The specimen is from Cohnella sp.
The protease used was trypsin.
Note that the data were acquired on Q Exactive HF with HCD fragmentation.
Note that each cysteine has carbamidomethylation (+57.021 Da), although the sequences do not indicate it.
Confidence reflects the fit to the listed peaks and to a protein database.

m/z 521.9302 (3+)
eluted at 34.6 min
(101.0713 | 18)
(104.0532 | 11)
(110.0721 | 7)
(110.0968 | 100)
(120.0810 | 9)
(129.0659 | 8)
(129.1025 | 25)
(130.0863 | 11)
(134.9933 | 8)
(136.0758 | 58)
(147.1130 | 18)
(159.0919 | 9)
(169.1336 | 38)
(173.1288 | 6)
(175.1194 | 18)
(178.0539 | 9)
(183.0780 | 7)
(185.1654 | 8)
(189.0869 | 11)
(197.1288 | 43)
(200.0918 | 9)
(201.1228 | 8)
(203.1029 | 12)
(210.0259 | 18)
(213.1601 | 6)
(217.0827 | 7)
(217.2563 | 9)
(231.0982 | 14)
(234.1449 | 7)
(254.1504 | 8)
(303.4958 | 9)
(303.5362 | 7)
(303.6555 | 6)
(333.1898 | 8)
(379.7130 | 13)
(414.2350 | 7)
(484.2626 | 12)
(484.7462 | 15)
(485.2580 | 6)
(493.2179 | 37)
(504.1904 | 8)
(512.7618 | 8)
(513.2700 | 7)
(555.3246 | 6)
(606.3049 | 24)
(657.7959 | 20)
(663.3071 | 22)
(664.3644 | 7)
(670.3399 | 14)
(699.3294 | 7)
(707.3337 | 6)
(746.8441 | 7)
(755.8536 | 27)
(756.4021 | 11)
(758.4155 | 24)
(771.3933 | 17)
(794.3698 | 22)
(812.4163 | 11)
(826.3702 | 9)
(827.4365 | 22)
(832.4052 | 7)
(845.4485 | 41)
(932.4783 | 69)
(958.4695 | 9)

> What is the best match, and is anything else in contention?
* LRGVESQGMICSAR | 0.99

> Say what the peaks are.
  175.1194 y1
  333.1898 y3
  493.2179 y4
  606.3049 y5
  303.6555 y5^2
  794.3698 y7
  555.3246 b5
  827.4365 b8
  958.4695 b9
  101.0713 imm Q
  104.0532 imm M

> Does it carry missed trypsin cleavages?
1 found, after R2.

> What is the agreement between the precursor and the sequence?
The m/z calculates to 521.9292, so the error is +1.9 ppm.

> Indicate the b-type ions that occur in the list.
b5, b8 and b9.

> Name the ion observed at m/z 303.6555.
m/z 303.6555 corresponds to y5^2, i.e. the last 5 residues (ICSAR), charge 2+.